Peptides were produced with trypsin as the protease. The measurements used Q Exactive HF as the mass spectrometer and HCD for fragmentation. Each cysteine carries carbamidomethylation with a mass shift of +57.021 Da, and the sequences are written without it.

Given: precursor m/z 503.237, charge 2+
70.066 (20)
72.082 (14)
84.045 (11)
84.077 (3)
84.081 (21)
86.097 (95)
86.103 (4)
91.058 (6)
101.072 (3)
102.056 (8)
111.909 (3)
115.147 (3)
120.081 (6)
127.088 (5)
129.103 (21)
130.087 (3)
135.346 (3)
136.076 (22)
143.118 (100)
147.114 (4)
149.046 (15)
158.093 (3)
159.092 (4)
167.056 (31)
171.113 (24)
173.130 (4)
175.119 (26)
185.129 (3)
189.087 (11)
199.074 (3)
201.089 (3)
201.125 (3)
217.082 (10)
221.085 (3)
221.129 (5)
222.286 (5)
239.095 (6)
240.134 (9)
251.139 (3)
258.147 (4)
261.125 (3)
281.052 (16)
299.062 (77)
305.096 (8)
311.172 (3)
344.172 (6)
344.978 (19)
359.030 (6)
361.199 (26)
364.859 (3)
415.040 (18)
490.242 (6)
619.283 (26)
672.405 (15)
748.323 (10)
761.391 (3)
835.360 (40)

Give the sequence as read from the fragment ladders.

With a charge of 2+, the precursor at m/z 503.237 amounts to 1004.459 Da as a neutral molecule.

The y ladder begins at 19.018 (water plus a proton) and is read from the C-terminus:
y1 175.119: +156.101 = R
y2 361.199: +186.080 = W
y3 490.242: +129.043 = E
y4 619.283: +129.041 = E
y5 748.323: +129.040 = E
y6 835.360: +87.037 = S
Subtracting the last y ion from MH+: 170.11 = a gap (could be A + V, or G + L/I, in either order)

The b ladder begins at 1.007 (a proton) and is read from the N-terminus:
b2 171.113: +170.106 = a gap (could be A + V, or G + L/I, in either order)
b3 258.147: +87.034 = S

Result: {170.106}SEEEWR, incomplete where a mass is shown.

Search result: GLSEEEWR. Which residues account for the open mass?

The gap of 170.106 is GL, calculated 170.106.
The peptide's calculated mass is 1004.456 Da.

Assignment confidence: near certain
Identified fragments: 84.045 imm(E-H2O), 86.097 imm(L/I), 102.056 imm(E), 143.118 a2, 158.093 y1-NH3, 159.092 imm(W), 171.113 b2, 173.130 int. LS-CO, 175.119 y1, 189.087 int. SE-CO, 199.074 int. SE-H2O, 201.125 int. LS, 217.082 int. SE, 240.134 b3-H2O, 258.147 b3, 344.172 y2-NH3, 361.199 y2, 490.242 y3, 619.283 y4, 748.323 y5, 835.360 y6